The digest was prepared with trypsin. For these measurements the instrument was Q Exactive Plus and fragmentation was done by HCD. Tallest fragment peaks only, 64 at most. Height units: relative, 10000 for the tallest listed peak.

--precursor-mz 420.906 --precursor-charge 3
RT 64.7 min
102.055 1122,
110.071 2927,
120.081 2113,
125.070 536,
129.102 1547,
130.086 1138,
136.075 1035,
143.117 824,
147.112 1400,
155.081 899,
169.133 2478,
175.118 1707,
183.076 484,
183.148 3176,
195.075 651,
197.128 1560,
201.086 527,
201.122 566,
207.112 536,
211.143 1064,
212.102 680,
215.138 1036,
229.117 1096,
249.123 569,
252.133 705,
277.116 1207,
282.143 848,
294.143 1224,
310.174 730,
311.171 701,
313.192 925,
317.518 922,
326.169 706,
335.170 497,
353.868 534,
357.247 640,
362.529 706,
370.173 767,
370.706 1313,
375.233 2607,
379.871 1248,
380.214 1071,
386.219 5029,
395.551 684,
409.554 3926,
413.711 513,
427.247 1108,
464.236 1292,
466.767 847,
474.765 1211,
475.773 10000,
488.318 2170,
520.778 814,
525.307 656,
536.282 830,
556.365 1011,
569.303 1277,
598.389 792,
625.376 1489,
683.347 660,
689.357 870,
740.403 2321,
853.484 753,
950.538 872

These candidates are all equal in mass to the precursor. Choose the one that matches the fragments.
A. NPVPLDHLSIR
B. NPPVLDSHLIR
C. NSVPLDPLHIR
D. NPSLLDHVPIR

The answer is A.

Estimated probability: 99%
Annotated peaks: 110.071 imm H; 175.118 y1; 195.075 b2-NH3; 212.102 b2; 294.143 b3-NH3; 311.171 b3; 313.192 y5++; 317.518 y8+++; 326.169 int PLD; 370.706 y6++; 375.233 y3; 427.247 y7++; 466.767 y8-H2O++; 475.773 y8++; 488.318 y4; 525.307 y9++; 625.376 y5; 740.403 y6; 853.484 y7; 950.538 y8